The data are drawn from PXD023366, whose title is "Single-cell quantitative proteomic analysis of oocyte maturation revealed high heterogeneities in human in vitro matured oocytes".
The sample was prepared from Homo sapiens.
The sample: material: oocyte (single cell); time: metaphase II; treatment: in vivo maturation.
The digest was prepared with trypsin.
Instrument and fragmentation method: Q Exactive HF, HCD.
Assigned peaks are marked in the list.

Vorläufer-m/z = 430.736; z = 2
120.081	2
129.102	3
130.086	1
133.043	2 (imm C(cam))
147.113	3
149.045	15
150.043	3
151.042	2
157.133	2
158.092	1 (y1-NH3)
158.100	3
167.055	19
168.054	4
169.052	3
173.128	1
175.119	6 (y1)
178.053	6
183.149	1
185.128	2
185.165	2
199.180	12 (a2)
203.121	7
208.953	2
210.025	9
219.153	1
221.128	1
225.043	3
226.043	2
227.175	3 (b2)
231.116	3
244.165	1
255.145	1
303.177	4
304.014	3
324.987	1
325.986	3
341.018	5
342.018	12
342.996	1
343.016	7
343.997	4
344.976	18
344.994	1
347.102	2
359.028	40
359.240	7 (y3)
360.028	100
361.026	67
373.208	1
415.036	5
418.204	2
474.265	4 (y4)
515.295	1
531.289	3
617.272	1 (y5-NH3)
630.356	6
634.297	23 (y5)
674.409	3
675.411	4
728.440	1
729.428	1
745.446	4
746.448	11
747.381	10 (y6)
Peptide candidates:
#1 ILC[Carbamidomethyl]DALR, probability 90%
Modifications: carbamidomethylation on C3
Formula: C36H65N11O11S
Calculated mass: 859.4586 Da
Explained intensity: 14%
Backbone bonds with an ion: 5 of 6
Source protein: NACHT, LRR and PYD domains-containing protein 14 (NLRP14, Q86W24)
Residues: 976-982
Measured neutral mass: 859.457 Da